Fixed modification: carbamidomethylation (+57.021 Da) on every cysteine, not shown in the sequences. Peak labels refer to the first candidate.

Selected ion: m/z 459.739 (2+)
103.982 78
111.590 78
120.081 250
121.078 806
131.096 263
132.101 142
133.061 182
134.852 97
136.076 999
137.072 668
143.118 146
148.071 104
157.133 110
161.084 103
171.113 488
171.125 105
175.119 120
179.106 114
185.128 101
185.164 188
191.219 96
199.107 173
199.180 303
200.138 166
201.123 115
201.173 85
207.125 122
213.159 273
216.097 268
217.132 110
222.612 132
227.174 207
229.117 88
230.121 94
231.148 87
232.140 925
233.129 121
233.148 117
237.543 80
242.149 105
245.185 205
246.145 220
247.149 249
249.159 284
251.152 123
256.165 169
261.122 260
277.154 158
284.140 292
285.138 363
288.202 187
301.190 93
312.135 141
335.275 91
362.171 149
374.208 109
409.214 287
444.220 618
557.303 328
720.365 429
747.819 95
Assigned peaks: 175.119 = y1 +R | 232.140 = y2 +G | 444.220 = y4 +PD | 222.612 = y4^2+ | 557.303 = y5 +L | 720.365 = y6 +Y | 409.214 = y7^2+ +P | 199.107 = b2 +TP | 362.171 = b3 +Y | 171.113 = a2 | 374.208 = int PYL | 136.076 = immonium Y
Putative peptide: TPYLPDGR (prob. 99%)
Modified residues: none
Formula: C41H63N11O13
Calculated monoisotopic mass: 917.4607 Da
Intensity explained: 35%
Bond coverage: 6 of 7
Observed mass: 917.463 Da

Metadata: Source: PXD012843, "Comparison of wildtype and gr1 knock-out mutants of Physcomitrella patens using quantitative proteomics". Taxonomy: Physcomitrium patens. Sample conditions: material: protonema; treatment: low light; mixed genotypes: wild type background (plastid roGFP2 sensor line) and gr1 knockout. enzyme=trypsin. Peptides were fragmented with HCD and the spectra were recorded on Q Exactive.